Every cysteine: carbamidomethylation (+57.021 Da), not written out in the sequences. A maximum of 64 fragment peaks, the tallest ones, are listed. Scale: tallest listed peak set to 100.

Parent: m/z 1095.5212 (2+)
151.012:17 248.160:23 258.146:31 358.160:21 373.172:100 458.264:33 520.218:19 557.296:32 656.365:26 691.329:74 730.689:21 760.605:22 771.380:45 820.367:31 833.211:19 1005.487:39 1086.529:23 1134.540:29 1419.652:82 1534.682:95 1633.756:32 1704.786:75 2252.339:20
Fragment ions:
248.160,y2
691.329,y6
820.367,y7
1005.487,y9
1134.540,y10
1419.652,y13
1534.682,y14
1633.756,y15
1704.786,y16
258.146,b2
373.172,b3
557.296,b5
656.365,b6
771.380,b7
1086.529,precursor-H2O 2+
358.160,int. EDI
Top candidate: KEDIAVN(+0.98)GEVEGKEGEQETK [almost certain, 99%]
Modified residues: deamidation on N7
Elemental formula: C90H148N24O39
Mass error: -2.6 ppm
Intensity explained: 83%
Bonds covered: 11 of 19
Precursor neutral mass: 2189.028 Da

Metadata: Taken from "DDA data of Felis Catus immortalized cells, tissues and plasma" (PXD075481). The sample is from Felis catus. Recorded for this sample: material: brain tissue; health: healthy. Proteolysis was carried out with trypsin. Instrument: Q Exactive HF (fragmentation by HCD).